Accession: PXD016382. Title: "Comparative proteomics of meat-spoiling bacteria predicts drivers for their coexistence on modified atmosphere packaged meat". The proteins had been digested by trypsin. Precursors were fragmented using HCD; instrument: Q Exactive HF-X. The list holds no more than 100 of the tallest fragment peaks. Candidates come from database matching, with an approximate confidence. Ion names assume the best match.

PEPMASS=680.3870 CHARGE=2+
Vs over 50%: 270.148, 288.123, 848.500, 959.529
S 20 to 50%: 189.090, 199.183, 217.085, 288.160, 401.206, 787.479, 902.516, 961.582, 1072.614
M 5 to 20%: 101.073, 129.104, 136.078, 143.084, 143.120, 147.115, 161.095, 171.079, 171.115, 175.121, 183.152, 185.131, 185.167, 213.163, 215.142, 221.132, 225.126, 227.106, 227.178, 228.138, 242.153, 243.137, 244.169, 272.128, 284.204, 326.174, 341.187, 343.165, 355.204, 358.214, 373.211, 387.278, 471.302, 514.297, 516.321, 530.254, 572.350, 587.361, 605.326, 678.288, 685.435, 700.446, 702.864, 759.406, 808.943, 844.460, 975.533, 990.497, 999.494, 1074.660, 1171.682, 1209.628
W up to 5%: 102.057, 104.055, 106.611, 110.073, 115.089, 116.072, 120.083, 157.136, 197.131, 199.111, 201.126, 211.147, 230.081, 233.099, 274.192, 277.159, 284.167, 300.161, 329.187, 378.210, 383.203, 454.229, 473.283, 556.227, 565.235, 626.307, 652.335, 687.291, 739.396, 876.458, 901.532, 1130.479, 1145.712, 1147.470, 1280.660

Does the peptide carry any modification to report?
Yes, specifically deamidation on N6.

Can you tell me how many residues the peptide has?
Number of residues: 13.

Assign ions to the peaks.
102.06,imm E
161.10,a2
171.08,b2-H2O
175.12,y1
189.09,b2
270.15,b3-H2O
274.19,y2
288.16,b3
387.28,y3
401.21,internal-SIAE
516.32,y4
587.36,y5
700.45,y6
787.48,y7
844.46,b9
959.53,y9
1072.61,y10
1171.68,y11

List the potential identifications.
#1 STVIGN(deam)SIAEIVR (confidence 99%)

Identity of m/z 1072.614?
Ion: y10. m/z: 1072.614. Corresponds to the last 10 residues (IGNSIAEIVR), charge 1+.

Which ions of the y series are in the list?
y1, y2, y3, y4, y5, y6, y7, y9, y10 and y11.

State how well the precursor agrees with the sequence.
The mass error is +13.9 ppm, as the calculated m/z is 680.3775.

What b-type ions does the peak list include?
b2, b3 and b9.